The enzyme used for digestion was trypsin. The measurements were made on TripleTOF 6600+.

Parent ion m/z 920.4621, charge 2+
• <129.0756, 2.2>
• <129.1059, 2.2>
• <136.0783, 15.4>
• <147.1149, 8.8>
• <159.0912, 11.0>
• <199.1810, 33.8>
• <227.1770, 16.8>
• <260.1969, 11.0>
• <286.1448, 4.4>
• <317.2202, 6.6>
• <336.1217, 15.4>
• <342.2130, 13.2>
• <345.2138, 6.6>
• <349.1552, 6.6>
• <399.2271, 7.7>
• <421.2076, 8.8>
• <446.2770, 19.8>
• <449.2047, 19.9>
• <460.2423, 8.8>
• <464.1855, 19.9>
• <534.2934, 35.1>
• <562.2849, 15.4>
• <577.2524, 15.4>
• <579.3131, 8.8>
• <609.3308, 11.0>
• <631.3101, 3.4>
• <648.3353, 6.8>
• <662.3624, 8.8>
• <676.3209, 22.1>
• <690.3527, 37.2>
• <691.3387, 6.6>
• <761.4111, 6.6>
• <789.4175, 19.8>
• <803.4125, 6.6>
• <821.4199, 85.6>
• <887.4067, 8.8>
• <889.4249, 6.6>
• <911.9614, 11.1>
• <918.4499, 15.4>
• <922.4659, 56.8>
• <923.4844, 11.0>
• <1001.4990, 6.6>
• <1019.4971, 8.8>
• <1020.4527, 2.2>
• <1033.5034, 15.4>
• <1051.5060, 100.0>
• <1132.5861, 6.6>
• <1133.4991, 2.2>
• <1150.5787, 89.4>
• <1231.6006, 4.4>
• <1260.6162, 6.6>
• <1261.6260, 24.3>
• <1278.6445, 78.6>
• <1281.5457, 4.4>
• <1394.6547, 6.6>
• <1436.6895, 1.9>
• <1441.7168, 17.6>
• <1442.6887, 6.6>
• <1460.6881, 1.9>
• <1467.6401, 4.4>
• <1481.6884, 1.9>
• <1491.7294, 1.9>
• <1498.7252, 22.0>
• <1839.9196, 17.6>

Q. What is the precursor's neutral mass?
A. (m/z − 1.00728) × 2 = 1838.910 Da.

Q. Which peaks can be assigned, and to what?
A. y1+ +K = 147.1149; y2+ +L = 260.1969; y3+ +W = 446.2770; y4+ +Y = 609.3308; y6+ +PD = 821.4199; y7+ +T = 922.4659; y8+ +E = 1051.5060; y9+ +V = 1150.5787; y10+ +Q = 1278.6445; y11+ +Y = 1441.7168; y12+ +G = 1498.7252; b2+ +II = 227.1770; b4+ +DG = 399.2271; b5+ +Y = 562.2849; b6+ +Q = 690.3527; b7+ +V = 789.4175; b8+ +E = 918.4499; b9+ +T = 1019.4971; b11+ +PD = 1231.6006; b12+ +Y = 1394.6547; y6-H2O+ = 803.4125; y8-H2O+ = 1033.5034; y9-H2O+ = 1132.5861; y10-H2O+ = 1260.6162; y10-NH3+ = 1261.6260; y10-NH3++ = 631.3101; y12-NH3+ = 1481.6884; b9-H2O+ = 1001.4990; a2+ = 199.1810; a5+ = 534.2934; p-NH3++ = 911.9614; p+ = 1839.9196; int DGY = 336.1217; int IDGY = 449.2047; Y immonium = 136.0783; W immonium = 159.0912

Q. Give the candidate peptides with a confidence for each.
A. IIDGYQVETPDYWLK
ID confidence: secure

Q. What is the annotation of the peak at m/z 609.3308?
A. m/z 609.3308 = y4+; the last 4 residues (YWLK), charge 1+.

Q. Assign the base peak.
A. m/z 1051.5060 is assigned as y8+, that is, the last 8 residues (ETPDYWLK), charge 1+.

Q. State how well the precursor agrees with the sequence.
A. The m/z calculates to 920.4618, so the error is +0.3 ppm.